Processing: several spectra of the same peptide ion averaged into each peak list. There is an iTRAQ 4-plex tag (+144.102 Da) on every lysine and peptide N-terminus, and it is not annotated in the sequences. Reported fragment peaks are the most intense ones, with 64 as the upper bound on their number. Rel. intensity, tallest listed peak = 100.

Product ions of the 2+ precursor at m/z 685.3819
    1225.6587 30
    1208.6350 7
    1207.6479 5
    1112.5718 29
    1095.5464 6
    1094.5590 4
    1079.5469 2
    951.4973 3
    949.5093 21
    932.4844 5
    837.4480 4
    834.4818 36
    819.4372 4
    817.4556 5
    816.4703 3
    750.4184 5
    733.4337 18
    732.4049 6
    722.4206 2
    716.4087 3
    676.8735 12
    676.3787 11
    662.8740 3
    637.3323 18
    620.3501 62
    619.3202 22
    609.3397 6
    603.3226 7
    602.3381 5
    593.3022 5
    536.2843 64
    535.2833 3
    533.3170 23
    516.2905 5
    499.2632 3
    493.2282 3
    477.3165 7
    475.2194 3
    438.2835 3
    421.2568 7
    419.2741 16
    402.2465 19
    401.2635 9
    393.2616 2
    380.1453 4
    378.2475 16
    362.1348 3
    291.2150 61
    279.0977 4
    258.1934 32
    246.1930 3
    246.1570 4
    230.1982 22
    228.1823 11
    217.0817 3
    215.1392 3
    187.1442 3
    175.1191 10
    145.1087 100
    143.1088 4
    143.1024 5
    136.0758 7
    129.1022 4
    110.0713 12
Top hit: LYDTISNQK - firm
Elemental formula: C55[13C]6H100N14[15N]2O19 | Theoretical neutral mass: 1368.7493 Da | Matched intensity: 83%
Annotated peaks: immonium Y at 136.08 | cleaved tag at 145.11 | TI-28 internal at 187.14 | TI internal at 215.14 | DT internal at 217.08 | a1 at 230.20 | b1 at 258.19 | YD internal at 279.10 | y1 at 291.22 | YDT-18 internal at 362.13 | YDT internal at 380.15 | a2 at 393.26 | y2-18 at 401.26 | y2-17 at 402.25 | y2 at 419.27 | b2 at 421.26 | YDTI internal at 493.23 | y3-17 at 516.29 | y3 at 533.32 | b3 at 536.28 | y4-18 at 602.34 | y4-17 at 603.32 | a4 at 609.34 | b4-18 at 619.32 | y4 at 620.35 | b4 at 637.33 | parent-18^2 at 676.38 | parent-17^2 at 676.87 | y5-17 at 716.41 | a5 at 722.42 | b5-18 at 732.40 | y5 at 733.43 | b5 at 750.42 | y6-18 at 816.47 | y6-17 at 817.46 | b6-18 at 819.44 | y6 at 834.48 | b6 at 837.45 | y7-17 at 932.48 | y7 at 949.51 | b7 at 951.50 | b8 at 1079.55 | y8-18 at 1094.56 | y8-17 at 1095.55 | y8 at 1112.57

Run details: The material is from Plasmodium falciparum. Tandem mass spectra were obtained by HCD.